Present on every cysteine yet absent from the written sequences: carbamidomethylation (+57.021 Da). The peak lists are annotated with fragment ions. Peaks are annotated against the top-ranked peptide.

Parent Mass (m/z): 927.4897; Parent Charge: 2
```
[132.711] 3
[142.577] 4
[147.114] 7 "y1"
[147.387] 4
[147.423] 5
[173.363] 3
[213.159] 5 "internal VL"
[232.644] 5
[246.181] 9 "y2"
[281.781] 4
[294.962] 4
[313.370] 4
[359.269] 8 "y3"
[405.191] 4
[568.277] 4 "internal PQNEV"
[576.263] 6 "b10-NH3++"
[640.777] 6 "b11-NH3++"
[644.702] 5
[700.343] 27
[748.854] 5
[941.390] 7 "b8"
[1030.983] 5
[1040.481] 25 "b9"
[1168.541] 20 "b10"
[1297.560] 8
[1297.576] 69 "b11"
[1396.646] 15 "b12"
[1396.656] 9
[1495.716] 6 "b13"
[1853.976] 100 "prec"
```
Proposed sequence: NSDRPQNEVQEVVLVK (prob. 99%)
Modified residues: none; Elemental formula: C78H132N24O28; Explained intensity: 74%; Cleavages seen: 8 of 15; Taxon: Trichoplusia ni

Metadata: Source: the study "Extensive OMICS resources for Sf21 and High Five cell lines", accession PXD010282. The study's record names Spodoptera frugiperda and Trichoplusia ni. Experimental condition: strain: High Five; material: cells; extract: tryptic peptides, high pH reversed-phase prefractionated; method: MaxQuant Andromeda peak list, HCD FTMS. The proteins were cleaved with trypsin. Charge deconvolution was applied to those fragments whose charge was readable.